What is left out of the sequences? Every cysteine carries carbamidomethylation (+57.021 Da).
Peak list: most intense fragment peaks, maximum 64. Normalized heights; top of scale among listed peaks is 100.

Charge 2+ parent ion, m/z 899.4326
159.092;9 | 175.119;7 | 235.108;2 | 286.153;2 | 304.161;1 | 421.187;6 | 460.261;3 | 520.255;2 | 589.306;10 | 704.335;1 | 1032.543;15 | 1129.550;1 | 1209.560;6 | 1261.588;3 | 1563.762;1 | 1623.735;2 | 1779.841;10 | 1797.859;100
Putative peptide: YAWVMDSIKDERER
Match probability: 99%
Close rivals: -
Calculated monoisotopic mass: 1796.8516 Da
Matched intensity: 94%
Bonds covered: 9 of 13
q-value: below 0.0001
Precursor neutral mass: 1796.851 Da
Assigned peaks: [(159.092, "imm. W"), (175.119, "y1"), (235.108, "b2"), (286.153, "y2-H2O"), (304.161, "y2"), (421.187, "b3"), (460.261, "y3"), (520.255, "b4"), (589.306, "y4"), (704.335, "y5"), (1032.543, "y8"), (1129.550, "y9-H2O"), (1209.560, "b10"), (1261.588, "y10-NH3"), (1563.762, "y12"), (1623.735, "b13"), (1797.859, "parent")]

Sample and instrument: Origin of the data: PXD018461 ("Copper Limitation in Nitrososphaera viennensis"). Sample origin: Nitrososphaera viennensis EN76. Conditions of this sample: strain: EN76; material: cells; treatment: copper limitation (TETA chelator); time: 13 days; extract: TRIzol protein extract. Enzymatic digestion was performed using trypsin. These spectra were measured on Q Exactive Plus. The peak lists were processed by MaxQuant, which moves fragments of known charge to their 1+ m/z.